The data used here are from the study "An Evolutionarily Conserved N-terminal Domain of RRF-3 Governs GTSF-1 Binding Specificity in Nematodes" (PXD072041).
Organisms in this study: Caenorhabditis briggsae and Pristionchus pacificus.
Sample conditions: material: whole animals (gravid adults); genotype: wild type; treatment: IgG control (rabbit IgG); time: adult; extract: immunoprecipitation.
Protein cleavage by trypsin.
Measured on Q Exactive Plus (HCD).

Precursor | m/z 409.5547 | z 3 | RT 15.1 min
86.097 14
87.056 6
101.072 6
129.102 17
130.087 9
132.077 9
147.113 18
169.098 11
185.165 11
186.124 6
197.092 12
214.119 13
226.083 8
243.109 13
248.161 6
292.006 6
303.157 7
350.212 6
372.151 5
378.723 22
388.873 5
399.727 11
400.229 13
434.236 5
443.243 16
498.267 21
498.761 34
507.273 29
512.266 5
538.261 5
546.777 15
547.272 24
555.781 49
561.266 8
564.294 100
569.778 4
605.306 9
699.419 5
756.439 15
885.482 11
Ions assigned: y10(2+) at 564.294, y10-NH3(2+) at 555.781, y9-NH3(2+) at 498.761, y9(2+) at 507.273, y7(2+) at 378.723, y9-H2O(2+) at 498.267, y1 at 147.113, y1-H2O at 129.102, y8(2+) at 443.243, y7 at 756.439, b2 at 214.119, int(NQ) at 243.109, b2-NH3 at 197.092, y8 at 885.482, y1-NH3 at 130.087, imm. Q at 101.072, y2 at 248.161, a2 at 186.124, imm. N at 87.056, y6(2+) at 350.212, y6 at 699.419, int(NQE) at 372.151, y8-H2O(2+) at 434.236
Peptide: VNQEGPRPTTK [very high, 99%]
Monoisotopic mass: 1225.6415 Da
Error: +0.6 ppm
Matched intensity: 72%
Bonds covered: 7 of 10
Precursor neutral mass: 1225.642 Da
Order not fixed by the main ion series: P6-T9